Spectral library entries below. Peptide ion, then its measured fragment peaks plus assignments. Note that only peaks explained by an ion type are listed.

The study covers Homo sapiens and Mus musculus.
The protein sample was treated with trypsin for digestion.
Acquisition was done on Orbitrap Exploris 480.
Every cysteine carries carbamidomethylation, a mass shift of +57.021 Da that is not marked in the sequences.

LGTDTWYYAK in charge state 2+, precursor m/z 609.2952
mz[129.10]=70 "y1-H2O"
mz[130.09]=43 "y1-NH3"
mz[136.08]=62 "imm(Y)"
mz[143.12]=41 "a2"
mz[147.11]=81 "y1"
mz[159.08]=18 "int GT"
mz[159.09]=46 "imm(W)"
mz[171.11]=81 "b2"
mz[200.14]=14 "y2-H2O"
mz[207.11]=26 "int YA-CO"
mz[217.08]=26 "int TD"
mz[218.15]=75 "y2"
mz[235.11]=18 "int YA"
mz[288.13]=27 "int TW"
mz[299.14]=10 "int YY-CO"
mz[322.16]=12 "int WY-CO"
mz[327.13]=17 "int YY"
mz[350.15]=19 "int WY"
mz[375.15]=10 "int GTDT"
mz[381.21]=100 "y3"
mz[385.15]=18 "int DTW-H2O"
mz[403.16]=18 "int DTW"
mz[451.20]=19 "int TWY"
mz[470.23]=5 "b5-H2O"
mz[513.21]=10 "int WYY"
mz[543.75]=31 "y9-H2O++"
mz[544.28]=81 "y4"
mz[566.22]=10 "int DTWY"
mz[656.30]=5 "b6-H2O"
mz[730.35]=45 "y5"
mz[819.36]=7 "b7-H2O"
mz[831.40]=57 "y6"
mz[928.42]=8 "y7-H2O"
mz[946.43]=40 "y7"
mz[1029.47]=4 "y8-H2O"
mz[1047.47]=22 "y8"
mz[1086.49]=29 "y9-H2O"
mz[1104.50]=71 "y9"
Match confidence: firm

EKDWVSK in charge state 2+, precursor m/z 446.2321
mz[129.10]=100 "y1-H2O"
mz[130.09]=24 "y1-NH3"
mz[147.11]=31 "y1"
mz[159.09]=6 "imm(W)"
mz[216.13]=12 "y2-H2O"
mz[234.14]=50 "y2"
mz[240.13]=18 "b2-H2O"
mz[258.14]=4 "b2"
mz[333.21]=15 "y3"
mz[355.16]=14 "b3-H2O"
mz[381.71]=5 "y6++"
mz[401.18]=5 "int DWV"
mz[437.23]=14 "p-H2O++"
mz[519.29]=9 "y4"
mz[541.24]=9 "b4-H2O"
mz[559.25]=1 "b4"
mz[616.31]=3 "y5-H2O"
mz[634.32]=25 "y5"
mz[640.31]=3 "b5-H2O"
mz[727.34]=1 "b6-H2O"
mz[745.36]=1 "b6"
mz[762.42]=3 "y6"
Match confidence: firm

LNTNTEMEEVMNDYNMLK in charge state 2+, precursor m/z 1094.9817
mz[129.10]=28 "y1-H2O"
mz[130.09]=20 "y1-NH3"
mz[136.08]=21 "imm(Y)"
mz[147.11]=48 "y1"
mz[211.11]=19 "b2-NH3"
mz[228.13]=79 "b2"
mz[260.20]=32 "y2"
mz[299.13]=20 "int TNT-H2O"
mz[311.17]=20 "b3-H2O"
mz[317.15]=19 "int TNT"
mz[329.18]=27 "b3"
mz[358.16]=16 "int EEV"
mz[390.13]=14 "int EME"
mz[391.24]=21 "y3"
mz[426.20]=10 "b4-NH3"
mz[431.19]=13 "int NTNT"
mz[488.25]=10 "y4-NH3"
mz[505.28]=47 "y4"
mz[507.18]=11 "int NDYN"
mz[526.26]=12 "b5-H2O"
mz[527.25]=9 "b5-NH3"
mz[655.30]=13 "b6-H2O"
mz[668.34]=54 "y5"
mz[783.37]=31 "y6"
mz[787.33]=10 "b7-NH3"
mz[880.38]=8 "y7-NH3"
mz[897.41]=58 "y7"
mz[916.37]=8 "b8-NH3"
mz[1028.45]=100 "y8"
mz[1127.52]=54 "y9"
mz[1238.56]=9 "y10-H2O"
mz[1256.56]=53 "y10"
mz[1367.59]=11 "y11-H2O"
mz[1368.59]=12 "y11-NH3"
mz[1385.60]=56 "y11"
mz[1516.64]=59 "y12"
mz[1627.67]=8 "y13-H2O"
mz[1645.69]=31 "y13"
mz[1746.73]=19 "y14"
Match confidence: firm

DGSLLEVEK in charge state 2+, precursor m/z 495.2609
mz[129.10]=56 "y1-H2O"
mz[130.09]=33 "y1-NH3"
mz[145.06]=46 "a2"
mz[147.11]=57 "y1"
mz[173.06]=55 "b2"
mz[173.13]=38 "int SL-CO"
mz[201.12]=25 "int SL"
mz[215.14]=19 "int LE-CO"
mz[229.12]=17 "int EV"
mz[232.09]=20 "a3"
mz[242.08]=34 "b3-H2O"
mz[243.13]=43 "int LE"
mz[258.14]=46 "y2-H2O"
mz[260.09]=42 "b3"
mz[276.15]=41 "y2"
mz[314.21]=7 "int SLL"
mz[342.20]=15 "int LEV"
mz[355.16]=12 "b4-H2O"
mz[356.22]=16 "int LLE"
mz[373.17]=6 "b4"
mz[375.22]=49 "y3"
mz[443.25]=8 "int SLLE"
mz[455.29]=4 "int LLEV"
mz[468.25]=3 "b5-H2O"
mz[471.24]=7 "int LEVE"
mz[486.26]=24 "b5"
mz[504.27]=51 "y4"
mz[597.29]=4 "b6-H2O"
mz[599.34]=2 "y5-H2O"
mz[615.30]=2 "b6"
mz[617.35]=100 "y5"
mz[712.43]=1 "y6-H2O"
mz[730.43]=35 "y6"
mz[817.47]=16 "y7"
mz[874.49]=3 "y8"
Match confidence: firm